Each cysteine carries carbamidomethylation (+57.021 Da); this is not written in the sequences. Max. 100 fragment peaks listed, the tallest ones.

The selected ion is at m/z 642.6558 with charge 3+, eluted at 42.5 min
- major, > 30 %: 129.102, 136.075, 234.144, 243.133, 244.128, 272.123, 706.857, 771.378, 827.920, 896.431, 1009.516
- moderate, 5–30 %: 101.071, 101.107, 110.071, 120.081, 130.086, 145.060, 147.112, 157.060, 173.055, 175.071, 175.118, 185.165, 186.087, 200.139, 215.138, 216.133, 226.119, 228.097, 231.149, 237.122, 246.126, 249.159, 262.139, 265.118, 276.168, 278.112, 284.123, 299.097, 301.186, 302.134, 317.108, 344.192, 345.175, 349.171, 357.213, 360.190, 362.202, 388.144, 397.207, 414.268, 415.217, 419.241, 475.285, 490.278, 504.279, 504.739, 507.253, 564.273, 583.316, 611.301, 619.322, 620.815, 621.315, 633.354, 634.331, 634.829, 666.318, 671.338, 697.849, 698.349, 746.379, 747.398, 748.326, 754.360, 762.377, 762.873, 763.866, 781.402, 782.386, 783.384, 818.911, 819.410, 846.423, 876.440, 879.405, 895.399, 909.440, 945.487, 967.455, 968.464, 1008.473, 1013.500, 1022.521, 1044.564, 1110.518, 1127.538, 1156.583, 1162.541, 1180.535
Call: DGVIEATINHENGTLQSK
Match probability: 99%
Elemental formula: C80H132N24O31
Monoisotopic mass: 1924.9490 Da
Precursor error: -1.8 ppm
Bond coverage: 15 of 17
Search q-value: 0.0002
Source protein: 26S proteasome regulatory subunit RPN3 (LOC116304446, A0A6P8IS90)
Protein positions: 410-427
Annotated peaks:
272.123: b3
129.102: y1-H2O
771.378: y14²⁺
244.128: a3
827.920: y15²⁺
234.144: y2
896.431: b9-NH3
706.857: y13²⁺
243.133: int(IE)
215.138: int(TI)
147.112: y1
762.873: y14-H2O²⁺ isotope
173.055: b2
762.377: y14-H2O²⁺
1127.538: y10
698.349: y13-NH3²⁺
876.440: y8
671.338: y12²⁺
819.410: y15-NH3²⁺
1013.500: y9
130.086: y1-NH3
747.398: y7
621.315: y11²⁺ isotope
781.402: b8-H2O
345.175: y3-NH3
697.849: y13-H2O²⁺
101.071: imm Q
1110.518: y10-NH3
564.273: y10²⁺
620.815: y11²⁺
344.192: y3-H2O
284.123: int(EAT-H2O)
145.060: a2
302.134: int(EAT)
110.071: imm H
507.253: y9²⁺
101.107: imm K
818.911: y15-H2O²⁺
475.285: y4
415.217: int(IEAT)
216.133: y2-H2O
633.354: y6
1162.541: b11-NH3
362.202: y3

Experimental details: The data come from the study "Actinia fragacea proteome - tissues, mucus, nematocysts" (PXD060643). Source species: Actinia fragacea. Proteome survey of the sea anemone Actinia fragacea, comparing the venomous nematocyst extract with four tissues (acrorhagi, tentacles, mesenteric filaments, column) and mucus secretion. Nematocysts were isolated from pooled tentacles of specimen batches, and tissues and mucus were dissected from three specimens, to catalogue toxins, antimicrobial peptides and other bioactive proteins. Conditions of this sample: material: nematocysts; extract: SDT buffer protein extract, trypsin digest. The peptides come from proteins digested with trypsin. The mass spectrometer was Q Exactive HF.